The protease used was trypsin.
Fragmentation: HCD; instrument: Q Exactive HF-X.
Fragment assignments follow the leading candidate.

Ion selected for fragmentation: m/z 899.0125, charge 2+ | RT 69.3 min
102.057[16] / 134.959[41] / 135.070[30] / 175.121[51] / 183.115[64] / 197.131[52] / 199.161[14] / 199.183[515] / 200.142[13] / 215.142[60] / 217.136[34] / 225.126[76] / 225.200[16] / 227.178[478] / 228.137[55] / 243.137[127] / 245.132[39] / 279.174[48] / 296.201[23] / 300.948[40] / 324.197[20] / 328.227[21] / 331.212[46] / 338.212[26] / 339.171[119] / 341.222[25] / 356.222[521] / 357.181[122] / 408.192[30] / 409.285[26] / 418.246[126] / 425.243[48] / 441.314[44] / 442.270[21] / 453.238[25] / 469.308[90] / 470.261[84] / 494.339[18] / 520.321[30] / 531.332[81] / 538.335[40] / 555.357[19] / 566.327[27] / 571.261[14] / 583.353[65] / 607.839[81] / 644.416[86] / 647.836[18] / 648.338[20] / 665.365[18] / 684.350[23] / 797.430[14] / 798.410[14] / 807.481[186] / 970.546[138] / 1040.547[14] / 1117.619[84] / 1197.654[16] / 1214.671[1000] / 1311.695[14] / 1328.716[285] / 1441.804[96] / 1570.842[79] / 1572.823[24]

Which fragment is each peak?
102.06 is E immonium, 175.12 is y1, 199.18 is a2, 200.14 is int. LN-CO, 215.14 is int. IE-CO, 217.14 is int. PF-CO, 225.13 is int. IE-H2O, 227.18 is b2, 228.14 is int. LN, 243.14 is int. IE, 245.13 is int. PF, 328.23 is a3, 331.21 is y3, 338.21 is b3-H2O, 339.17 is int. ELN-H2O, 356.22 is b3, 357.18 is int. ELN, 418.25 is y4, 441.31 is a4, 469.31 is b4, 531.33 is y5, 555.36 is a5, 566.33 is b5-NH3, 571.26 is int. PFYY, 583.35 is b5, 607.84 is y10^2, 644.42 is y6, 684.35 is int. PFYYL, 797.43 is int. PFYYLI, 807.48 is y7, 970.55 is y8, 1117.62 is y9, 1197.65 is y10-NH3, 1214.67 is y10, 1311.70 is y11-NH3, 1328.72 is y11, 1441.80 is y12, 1570.84 is y13

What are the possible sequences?
LIELNPFYYLISGVR (0.99)